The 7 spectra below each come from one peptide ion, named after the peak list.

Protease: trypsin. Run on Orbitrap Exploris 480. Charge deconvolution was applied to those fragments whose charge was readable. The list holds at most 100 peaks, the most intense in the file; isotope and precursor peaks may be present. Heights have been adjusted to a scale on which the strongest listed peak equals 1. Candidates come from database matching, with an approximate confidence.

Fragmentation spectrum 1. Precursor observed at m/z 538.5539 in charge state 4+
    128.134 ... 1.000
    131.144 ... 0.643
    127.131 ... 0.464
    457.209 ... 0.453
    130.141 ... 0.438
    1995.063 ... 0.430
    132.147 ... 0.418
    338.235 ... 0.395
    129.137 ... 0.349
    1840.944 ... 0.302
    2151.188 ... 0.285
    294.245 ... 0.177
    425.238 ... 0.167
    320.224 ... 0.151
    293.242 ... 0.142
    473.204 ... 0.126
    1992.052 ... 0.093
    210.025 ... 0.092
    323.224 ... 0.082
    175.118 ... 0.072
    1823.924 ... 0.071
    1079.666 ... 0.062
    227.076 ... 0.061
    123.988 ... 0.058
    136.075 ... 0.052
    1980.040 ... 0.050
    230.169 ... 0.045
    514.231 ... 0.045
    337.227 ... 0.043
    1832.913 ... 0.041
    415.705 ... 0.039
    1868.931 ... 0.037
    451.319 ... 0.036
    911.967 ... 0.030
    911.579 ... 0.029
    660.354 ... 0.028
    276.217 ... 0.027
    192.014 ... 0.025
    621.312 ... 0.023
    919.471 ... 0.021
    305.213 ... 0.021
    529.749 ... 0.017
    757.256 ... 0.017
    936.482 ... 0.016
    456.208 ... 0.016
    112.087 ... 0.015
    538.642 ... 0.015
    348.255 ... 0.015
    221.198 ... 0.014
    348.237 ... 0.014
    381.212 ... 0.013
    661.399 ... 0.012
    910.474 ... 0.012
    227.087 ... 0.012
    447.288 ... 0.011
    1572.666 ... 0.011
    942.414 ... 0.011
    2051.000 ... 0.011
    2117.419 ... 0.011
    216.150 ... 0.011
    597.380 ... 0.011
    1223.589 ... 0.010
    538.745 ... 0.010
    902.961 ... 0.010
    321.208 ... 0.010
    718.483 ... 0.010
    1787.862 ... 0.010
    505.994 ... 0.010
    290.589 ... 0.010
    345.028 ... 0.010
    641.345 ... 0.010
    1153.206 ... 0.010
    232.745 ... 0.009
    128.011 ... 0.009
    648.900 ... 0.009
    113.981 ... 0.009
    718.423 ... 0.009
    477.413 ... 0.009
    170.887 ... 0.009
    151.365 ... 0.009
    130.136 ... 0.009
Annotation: immonium R-NH3 112.087 | reporter 127.131 | reporter 128.134 | reporter 129.137 | reporter 130.136 | reporter 130.141 | reporter 131.144 | reporter 132.147 | y1 175.118 | intact tag 305.213 | y6^2 415.705 | b3-H2O^2 447.288 | b7^2 661.399 | b8^2 718.423 | b3 911.579 | y7-NH3 942.414 | b5 1079.666 | y10-NH3 1223.589 | prec 2151.188
Peptide call: (+304.21)-SK(+304.21)SPALENC(+57.02)PQRR - 90%
Calculated mass: 2150.1876 Da; Mass error: -0.5 ppm; Neutral mass: 2150.186 Da; Stretches of unproven order: S1-S3, P4-A5, L6-E7, C9-R12

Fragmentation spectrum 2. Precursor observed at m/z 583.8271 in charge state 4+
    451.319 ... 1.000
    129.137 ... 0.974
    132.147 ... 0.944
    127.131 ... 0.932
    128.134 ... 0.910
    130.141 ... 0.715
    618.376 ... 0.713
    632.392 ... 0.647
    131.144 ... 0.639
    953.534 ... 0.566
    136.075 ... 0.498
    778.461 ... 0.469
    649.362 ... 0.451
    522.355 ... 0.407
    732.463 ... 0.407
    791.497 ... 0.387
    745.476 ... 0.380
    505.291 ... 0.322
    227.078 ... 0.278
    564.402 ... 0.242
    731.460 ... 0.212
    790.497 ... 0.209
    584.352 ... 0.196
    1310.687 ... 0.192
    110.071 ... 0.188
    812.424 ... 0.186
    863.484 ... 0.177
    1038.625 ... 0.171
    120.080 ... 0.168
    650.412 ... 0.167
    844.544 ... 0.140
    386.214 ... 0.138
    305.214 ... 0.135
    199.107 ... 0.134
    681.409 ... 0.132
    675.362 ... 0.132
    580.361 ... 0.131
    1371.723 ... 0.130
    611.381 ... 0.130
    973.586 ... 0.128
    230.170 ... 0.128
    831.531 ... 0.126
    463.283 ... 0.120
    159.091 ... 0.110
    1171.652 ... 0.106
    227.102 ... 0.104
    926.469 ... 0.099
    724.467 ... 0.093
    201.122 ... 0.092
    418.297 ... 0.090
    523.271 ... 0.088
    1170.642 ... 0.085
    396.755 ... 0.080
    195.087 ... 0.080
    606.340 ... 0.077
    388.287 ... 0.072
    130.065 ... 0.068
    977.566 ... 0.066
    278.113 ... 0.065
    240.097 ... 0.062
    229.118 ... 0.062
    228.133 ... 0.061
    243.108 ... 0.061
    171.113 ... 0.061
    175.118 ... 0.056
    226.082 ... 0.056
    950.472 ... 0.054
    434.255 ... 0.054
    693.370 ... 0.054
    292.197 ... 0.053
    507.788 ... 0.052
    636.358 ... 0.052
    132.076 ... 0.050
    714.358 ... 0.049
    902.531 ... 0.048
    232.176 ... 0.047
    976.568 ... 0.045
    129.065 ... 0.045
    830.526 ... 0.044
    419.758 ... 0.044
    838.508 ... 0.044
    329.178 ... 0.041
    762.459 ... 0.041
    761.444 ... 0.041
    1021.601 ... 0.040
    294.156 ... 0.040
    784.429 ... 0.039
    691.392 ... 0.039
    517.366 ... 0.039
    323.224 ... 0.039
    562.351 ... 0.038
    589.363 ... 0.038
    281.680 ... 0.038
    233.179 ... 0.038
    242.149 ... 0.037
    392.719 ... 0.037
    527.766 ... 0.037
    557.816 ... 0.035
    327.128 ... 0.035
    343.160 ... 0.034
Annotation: immonium H 110.071 | reporter 127.131 | reporter 128.134 | reporter 129.137 | reporter 130.141 | reporter 131.144 | reporter 132.147 | y1 175.118 | intact tag 305.214 | y3 386.214 | b1 434.255 | b2 505.291 | y4 523.271 | b3 606.340 | y5 636.358 | b4-H2O 675.362 | b4 693.370 | y7 863.484 | b7 950.472 | y8 976.568 | y10 1170.642 | y10 isotope 1171.652
Peptide call: (+304.21)-EATSAADLVGHLNLIHPNR - 90%
Calculated mass: 2331.2620 Da; Mass error: +7.4 ppm; Neutral mass: 2331.279 Da; Stretches of unproven order: A5-D7, L8-V9, G10-H11, N13-L14, P17-N18

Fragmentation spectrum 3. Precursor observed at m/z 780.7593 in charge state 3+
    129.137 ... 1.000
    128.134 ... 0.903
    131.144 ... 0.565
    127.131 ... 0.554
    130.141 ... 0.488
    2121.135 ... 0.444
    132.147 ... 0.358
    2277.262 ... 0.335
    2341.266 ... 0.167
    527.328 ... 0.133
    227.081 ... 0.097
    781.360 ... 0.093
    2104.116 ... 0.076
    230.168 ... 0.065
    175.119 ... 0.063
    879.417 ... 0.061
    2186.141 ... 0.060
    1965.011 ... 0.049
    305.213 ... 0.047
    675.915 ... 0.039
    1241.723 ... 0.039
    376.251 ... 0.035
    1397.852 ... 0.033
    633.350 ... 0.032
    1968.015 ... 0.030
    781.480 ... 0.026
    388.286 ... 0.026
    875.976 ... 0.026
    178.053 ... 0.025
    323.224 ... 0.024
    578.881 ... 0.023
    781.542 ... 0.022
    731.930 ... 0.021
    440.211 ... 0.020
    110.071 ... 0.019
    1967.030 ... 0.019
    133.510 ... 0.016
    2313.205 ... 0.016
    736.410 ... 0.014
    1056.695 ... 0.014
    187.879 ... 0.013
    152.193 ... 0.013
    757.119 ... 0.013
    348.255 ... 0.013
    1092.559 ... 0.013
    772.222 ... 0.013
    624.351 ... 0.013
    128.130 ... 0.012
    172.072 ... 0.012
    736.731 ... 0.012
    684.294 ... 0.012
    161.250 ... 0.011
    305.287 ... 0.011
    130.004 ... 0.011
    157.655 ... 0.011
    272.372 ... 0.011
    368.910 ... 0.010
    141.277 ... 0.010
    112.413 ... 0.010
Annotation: reporter 127.131 | reporter 128.130 | reporter 128.134 | reporter 129.137 | reporter 130.141 | reporter 131.144 | reporter 132.147 | y1 175.119 | intact tag 305.213 | a1 348.255 | b1 376.251 | y5 527.328 | b4 633.350 | b6 879.417 | y11-CH4SO 1397.852 | y16 1965.011
Peptide call: (+304.21)-AEGAMDAGNM(+15.99)LK(+304.21)PALAR - 90%
Calculated mass: 2339.2587 Da; Mass error: -1.1 ppm; Neutral mass: 2339.256 Da; Stretches of unproven order: E2-A4, M5-D6, A7-K12, P13-A16

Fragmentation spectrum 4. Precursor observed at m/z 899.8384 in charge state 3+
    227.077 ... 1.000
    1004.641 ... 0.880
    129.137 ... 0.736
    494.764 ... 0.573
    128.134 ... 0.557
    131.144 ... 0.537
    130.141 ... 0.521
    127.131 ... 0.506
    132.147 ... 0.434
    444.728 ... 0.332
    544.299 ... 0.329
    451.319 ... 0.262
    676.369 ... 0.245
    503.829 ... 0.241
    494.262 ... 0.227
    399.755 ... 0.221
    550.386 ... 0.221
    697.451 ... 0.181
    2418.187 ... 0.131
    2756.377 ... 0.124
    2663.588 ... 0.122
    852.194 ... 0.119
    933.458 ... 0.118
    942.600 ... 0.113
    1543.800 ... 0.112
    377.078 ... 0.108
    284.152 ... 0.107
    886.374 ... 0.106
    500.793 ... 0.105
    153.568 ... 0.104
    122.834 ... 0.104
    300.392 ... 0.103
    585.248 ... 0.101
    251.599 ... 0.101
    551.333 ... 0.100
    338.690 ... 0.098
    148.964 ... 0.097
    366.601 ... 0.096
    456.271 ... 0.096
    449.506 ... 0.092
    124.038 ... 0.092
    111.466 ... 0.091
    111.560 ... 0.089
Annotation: reporter 127.131 | reporter 128.134 | reporter 129.137 | reporter 130.141 | reporter 131.144 | reporter 132.147 | b3^2 338.690 | b5^2 444.728 | y1 451.319 | b6^2 494.262 | y2 550.386 | b3 676.369 | y3 697.451 | y6 1004.641
Peptide call: (+304.21)-HYAPDVVVFDVM(+15.99)PPLFVK(+304.21) - 90%
Calculated mass: 2696.4897 Da; Mass error: +1.4 ppm; Neutral mass: 2696.493 Da; Stretches of unproven order: H1-A3, P4-D5, V7-M12, P13-L15

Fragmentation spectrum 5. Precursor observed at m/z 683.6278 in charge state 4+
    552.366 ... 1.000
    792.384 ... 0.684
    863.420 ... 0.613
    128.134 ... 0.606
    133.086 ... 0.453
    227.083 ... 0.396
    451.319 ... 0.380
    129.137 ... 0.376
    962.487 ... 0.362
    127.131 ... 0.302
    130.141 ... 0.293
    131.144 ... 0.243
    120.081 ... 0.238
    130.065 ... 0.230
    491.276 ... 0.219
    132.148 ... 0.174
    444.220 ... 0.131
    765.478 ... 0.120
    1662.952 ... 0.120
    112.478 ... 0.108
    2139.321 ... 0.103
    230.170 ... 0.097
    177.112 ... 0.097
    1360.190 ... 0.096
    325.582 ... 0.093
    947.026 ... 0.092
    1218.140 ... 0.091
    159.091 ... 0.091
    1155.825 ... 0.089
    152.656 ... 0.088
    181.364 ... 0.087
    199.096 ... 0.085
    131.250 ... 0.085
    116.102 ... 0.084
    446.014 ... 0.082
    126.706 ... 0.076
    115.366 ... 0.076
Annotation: immonium F 120.081 | reporter 127.131 | reporter 128.134 | reporter 129.137 | reporter 130.141 | reporter 131.144 | reporter 132.148 | immonium W 159.091 | y1 451.319 | b2 491.276 | y2 552.366 | y4 765.478 | b4 792.384 | b5 863.420 | b6 962.487
Peptide call: (+304.21)-ADWDAVIDTNLTSLFNVTK(+304.21) - 90%
Calculated mass: 2730.4725 Da; Mass error: +3.5 ppm; Neutral mass: 2730.482 Da; Stretches of unproven order: A1-D2, W3-D4, I7-F15, N16-V17

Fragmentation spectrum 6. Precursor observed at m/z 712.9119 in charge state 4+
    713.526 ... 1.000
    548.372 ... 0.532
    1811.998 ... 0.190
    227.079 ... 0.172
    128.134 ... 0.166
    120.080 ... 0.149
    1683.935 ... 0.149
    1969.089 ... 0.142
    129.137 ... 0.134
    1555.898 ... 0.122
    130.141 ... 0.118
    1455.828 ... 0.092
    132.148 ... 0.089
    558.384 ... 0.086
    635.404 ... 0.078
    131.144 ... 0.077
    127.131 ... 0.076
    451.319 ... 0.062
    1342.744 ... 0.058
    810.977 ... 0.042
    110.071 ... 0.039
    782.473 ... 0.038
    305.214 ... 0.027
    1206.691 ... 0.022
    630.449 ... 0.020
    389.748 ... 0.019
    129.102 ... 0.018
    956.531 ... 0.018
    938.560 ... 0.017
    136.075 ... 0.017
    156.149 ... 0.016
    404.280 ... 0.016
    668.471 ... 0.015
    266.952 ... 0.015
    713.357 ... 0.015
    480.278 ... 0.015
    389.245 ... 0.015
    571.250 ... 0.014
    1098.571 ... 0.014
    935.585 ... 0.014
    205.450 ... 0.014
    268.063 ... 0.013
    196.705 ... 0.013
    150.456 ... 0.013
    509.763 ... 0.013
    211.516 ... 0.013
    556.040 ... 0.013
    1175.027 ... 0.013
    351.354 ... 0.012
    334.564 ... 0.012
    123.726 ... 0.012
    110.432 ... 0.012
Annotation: immonium H 110.071 | immonium F 120.080 | reporter 127.131 | reporter 128.134 | reporter 129.137 | reporter 130.141 | reporter 131.144 | reporter 132.148 | intact tag 305.214 | b1 404.280 | y1 451.319 | y2 548.372 | b3 630.449 | y3 635.404 | y4 782.473 | y6 938.560 | b10 1342.744 | b11 1455.828 | b13 1683.935 | b14 1811.998
Peptide call: (+304.21)-VLLM(+15.99)ATGAQHLVEQVGVFSPK(+304.21) - 99%
Calculated mass: 2847.6178 Da; Mass error: +0.3 ppm; Neutral mass: 2847.618 Da; Stretches of unproven order: M4-H10, V12-E13, G16-V17

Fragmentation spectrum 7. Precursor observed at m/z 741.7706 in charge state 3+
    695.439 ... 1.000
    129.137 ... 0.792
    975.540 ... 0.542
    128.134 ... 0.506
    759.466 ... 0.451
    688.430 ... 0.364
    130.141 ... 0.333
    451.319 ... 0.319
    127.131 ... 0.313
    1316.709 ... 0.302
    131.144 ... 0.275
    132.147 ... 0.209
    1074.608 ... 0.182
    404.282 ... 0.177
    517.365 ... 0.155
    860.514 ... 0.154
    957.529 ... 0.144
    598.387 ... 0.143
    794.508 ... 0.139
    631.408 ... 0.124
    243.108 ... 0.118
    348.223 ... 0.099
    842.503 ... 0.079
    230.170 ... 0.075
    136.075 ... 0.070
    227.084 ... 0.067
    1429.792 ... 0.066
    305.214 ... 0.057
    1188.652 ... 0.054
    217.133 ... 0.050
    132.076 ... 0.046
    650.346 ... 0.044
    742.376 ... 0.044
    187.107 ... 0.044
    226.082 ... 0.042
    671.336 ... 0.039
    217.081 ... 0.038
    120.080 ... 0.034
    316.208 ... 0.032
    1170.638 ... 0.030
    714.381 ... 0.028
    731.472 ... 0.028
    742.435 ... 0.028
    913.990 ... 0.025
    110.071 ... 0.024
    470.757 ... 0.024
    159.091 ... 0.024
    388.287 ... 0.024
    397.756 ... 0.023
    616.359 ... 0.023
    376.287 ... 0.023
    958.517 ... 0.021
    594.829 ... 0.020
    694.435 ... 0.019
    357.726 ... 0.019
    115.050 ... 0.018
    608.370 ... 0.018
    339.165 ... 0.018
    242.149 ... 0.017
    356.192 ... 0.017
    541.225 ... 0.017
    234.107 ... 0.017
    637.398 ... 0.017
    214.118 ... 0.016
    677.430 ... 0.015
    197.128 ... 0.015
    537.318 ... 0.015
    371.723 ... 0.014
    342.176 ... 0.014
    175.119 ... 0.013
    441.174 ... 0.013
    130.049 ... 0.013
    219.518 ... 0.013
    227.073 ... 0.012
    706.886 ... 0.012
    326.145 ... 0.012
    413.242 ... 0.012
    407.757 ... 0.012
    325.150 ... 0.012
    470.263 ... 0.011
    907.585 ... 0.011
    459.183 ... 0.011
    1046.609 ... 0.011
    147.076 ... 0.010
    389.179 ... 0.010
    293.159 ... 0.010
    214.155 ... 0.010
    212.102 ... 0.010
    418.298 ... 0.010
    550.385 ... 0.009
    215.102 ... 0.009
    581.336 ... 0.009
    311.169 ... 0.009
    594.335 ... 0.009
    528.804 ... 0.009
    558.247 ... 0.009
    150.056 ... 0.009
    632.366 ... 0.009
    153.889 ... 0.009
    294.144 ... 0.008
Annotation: immonium F 120.080 | reporter 127.131 | reporter 128.134 | reporter 129.137 | reporter 130.141 | reporter 131.144 | reporter 132.147 | int DV-CO 187.107 | int VP 197.128 | int VN 214.118 | int QL-CO 214.155 | int DV 215.102 | int TD 217.081 | int QL 242.149 | int NQ 243.108 | intact tag 305.214 | int VNQ 342.176 | y3^2 348.223 | int NQL 356.192 | a1 376.287 | y4^2 397.756 | b1 404.282 | y1 451.319 | b2 517.365 | y2 598.387 | b3 631.408 | y3-H2O 677.430 | b4 688.430 | y3 695.439 | a5 731.472 | b5 759.466 | y4 794.508 | b6-H2O 842.503 | b6 860.514 | y5 907.585 | b7-H2O 957.529 | b7-NH3 958.517 | b7 975.540 | a8 1046.609 | b8 1074.608 | b9-H2O 1170.638 | b9 1188.652 | b10 1316.709 | b11 1429.792
Peptide call: (+304.21)-VINGATDVNQLVPFK(+304.21) - 99%
Calculated mass: 2222.2920 Da; Mass error: -0.9 ppm; Neutral mass: 2222.290 Da; Stretches of unproven order: none